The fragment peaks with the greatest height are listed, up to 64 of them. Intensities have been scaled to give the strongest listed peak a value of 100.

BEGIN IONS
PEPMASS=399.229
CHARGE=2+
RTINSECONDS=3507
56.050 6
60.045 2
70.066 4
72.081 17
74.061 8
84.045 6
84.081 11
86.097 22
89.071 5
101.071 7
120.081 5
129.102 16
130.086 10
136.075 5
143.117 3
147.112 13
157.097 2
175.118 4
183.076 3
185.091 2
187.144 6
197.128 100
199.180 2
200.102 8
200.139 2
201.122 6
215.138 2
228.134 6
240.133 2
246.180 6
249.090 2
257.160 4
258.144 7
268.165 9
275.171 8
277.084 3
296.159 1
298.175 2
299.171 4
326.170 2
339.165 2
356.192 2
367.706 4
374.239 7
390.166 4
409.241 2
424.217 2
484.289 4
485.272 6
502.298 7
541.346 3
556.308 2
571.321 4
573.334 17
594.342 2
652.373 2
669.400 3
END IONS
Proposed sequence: (pyro)-QLAQLNK [0.80]; alternatively (pyro)-QIAQLNK [0.20]
These differ only by I and L, which have the same mass.
What each peak is, taking the likeliest candidate: 147.112: y1+, 374.239: y3+, 502.298: y4+, 573.334: y5+, 296.159: b3+, 424.217: b4+, 129.102: y1-H2O+, 130.086: y1-NH3+, 484.289: y4-H2O+, 485.272: y4-NH3+, 556.308: y5-NH3+, 84.045: a1+, 197.128: a2+, 268.165: a3+, 200.102: int AQ, 200.139: int LN-CO, 228.134: int LN, 356.192: int QLN, 84.081: immonium K-NH3, 86.097: immonium L/I, 101.071: immonium Q

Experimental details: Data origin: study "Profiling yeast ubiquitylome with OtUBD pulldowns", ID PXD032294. The sample material stems from Saccharomyces cerevisiae. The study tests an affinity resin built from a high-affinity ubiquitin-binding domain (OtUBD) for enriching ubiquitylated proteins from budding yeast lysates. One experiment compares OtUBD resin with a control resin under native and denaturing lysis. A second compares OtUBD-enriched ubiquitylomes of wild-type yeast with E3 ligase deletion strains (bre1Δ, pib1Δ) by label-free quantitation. Sample details: material: whole cell lysate, affinity pulldown eluate; medium: YPD; time: mid-exponential phase. Proteolytic enzyme: trypsin. Acquired on Q Exactive.